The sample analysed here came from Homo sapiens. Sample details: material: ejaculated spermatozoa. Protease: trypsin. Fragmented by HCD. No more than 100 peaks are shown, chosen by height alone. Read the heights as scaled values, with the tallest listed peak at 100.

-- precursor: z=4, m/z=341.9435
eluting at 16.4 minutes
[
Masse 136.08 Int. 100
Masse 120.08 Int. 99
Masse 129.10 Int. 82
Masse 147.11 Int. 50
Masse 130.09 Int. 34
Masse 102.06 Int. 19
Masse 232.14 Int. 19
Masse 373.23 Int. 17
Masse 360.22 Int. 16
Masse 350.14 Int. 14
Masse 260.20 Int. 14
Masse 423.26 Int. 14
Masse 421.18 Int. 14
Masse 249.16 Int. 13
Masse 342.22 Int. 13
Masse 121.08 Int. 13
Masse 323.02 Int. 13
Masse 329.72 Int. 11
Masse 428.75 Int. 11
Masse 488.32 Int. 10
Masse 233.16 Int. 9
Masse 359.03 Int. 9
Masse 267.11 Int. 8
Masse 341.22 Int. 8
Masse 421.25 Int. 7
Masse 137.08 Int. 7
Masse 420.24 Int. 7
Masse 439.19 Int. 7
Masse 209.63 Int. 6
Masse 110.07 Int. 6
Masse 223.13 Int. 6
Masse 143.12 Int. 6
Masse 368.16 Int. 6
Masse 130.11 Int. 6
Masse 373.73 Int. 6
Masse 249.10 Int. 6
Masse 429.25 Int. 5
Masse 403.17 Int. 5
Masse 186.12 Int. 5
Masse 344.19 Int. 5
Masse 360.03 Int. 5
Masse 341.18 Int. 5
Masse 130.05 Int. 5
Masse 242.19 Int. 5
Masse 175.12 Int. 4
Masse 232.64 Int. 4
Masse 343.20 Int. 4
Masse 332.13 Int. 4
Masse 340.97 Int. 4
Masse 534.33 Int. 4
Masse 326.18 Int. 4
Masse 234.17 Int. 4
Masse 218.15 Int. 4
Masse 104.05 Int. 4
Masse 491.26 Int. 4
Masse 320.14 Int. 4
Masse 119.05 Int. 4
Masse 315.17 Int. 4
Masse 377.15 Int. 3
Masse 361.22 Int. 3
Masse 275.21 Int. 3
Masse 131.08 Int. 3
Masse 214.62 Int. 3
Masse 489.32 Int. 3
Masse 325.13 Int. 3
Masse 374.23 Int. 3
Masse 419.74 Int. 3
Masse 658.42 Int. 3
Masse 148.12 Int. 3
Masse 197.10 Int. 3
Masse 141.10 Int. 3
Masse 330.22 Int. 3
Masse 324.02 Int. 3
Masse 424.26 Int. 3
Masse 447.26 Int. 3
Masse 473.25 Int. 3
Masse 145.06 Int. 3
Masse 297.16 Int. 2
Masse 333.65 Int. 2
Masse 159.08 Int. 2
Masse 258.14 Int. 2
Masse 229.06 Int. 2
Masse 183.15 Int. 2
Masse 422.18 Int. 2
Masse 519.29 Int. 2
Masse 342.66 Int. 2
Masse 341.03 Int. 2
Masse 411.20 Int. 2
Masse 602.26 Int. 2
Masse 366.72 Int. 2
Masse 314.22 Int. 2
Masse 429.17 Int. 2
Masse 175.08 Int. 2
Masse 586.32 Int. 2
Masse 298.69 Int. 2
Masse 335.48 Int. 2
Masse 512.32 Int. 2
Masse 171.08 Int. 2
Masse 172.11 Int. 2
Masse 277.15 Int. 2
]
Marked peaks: Imm-E 102.06; Imm-F 120.08; Imm-F M+1 121.08; y1-H2O 129.10; y1-NH3 130.09; y1-H2O M+1 130.11; y1 147.11; y1 M+1 148.12; b2 186.12; y8(3+) 249.16; internal-SGL 258.14; b4-H2O 326.18; y7(2+) 329.72; y7(2+) M+1 330.22; y4-H2O 342.22; b4 344.19; y4 360.22; y4 M+1 361.22; y8(2+) 373.23; y8(2+) M+1 373.73; y8(2+) M+2 374.23; y9-H2O(2+) 428.75; y9-H2O(2+) M+1 429.25; b5-H2O 473.25; y5 488.32; y5 M+1 489.32; b5 491.26; y7 658.42
Suggested sequence: GKGTFESGLKGGVK, probability 99%
Mods: none
Elemental formula: C60H101N17O19
Calculated monoisotopic mass: 1363.7460 Da
Error: -0.8 ppm
Matched intensity: 50%
Protein's organism: Homo sapiens
Observed mass: 1363.745 Da